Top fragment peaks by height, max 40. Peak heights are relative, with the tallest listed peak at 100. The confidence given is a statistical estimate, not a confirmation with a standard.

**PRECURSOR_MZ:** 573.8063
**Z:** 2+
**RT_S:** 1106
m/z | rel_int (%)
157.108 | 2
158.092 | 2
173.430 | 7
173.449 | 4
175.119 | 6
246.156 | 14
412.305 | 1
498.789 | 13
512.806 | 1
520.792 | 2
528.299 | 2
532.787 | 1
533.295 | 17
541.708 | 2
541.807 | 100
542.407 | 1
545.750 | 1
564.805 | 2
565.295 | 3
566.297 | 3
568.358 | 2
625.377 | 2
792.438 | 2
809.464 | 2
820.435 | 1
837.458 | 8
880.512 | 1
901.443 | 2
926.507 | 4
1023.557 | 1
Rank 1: RGLIQGM[Oxidation]EAR
Match probability: 0.90
Mods: oxidation on M7; Formula: C46H83N17O15S; Theoretical neutral mass: 1145.5975 Da; Error: +0.5 ppm; Bonds covered: 4 of 9; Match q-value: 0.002; Source protein: Elongation factor G (fusA, Q18CF4); Protein positions: 625-634; Protein's organism: Clostridioides difficile; Residues whose order the peaks leave open: R1-Q5, M7-E8
Fragment annotation: 157.108 y1-H2O, 158.092 y1-NH3, 175.119 y1, 246.156 y2, 541.807 prec-CH4SO++, 564.805 prec-H2O++, 565.295 prec-NH3++, 568.358 b5, 625.377 b6, 837.458 b8-CH4SO, 901.443 b8, 926.507 y9-CH4SO

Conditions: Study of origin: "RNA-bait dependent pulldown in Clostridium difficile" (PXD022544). Source species: Clostridioides difficile 630. Recorded for this sample: strain: 630; material: cell lysate; extract: RNA-bait pull-down eluate (streptavidin beads). Proteolysis: trypsin. Fragmentation by HCD; spectra measured on Orbitrap Fusion.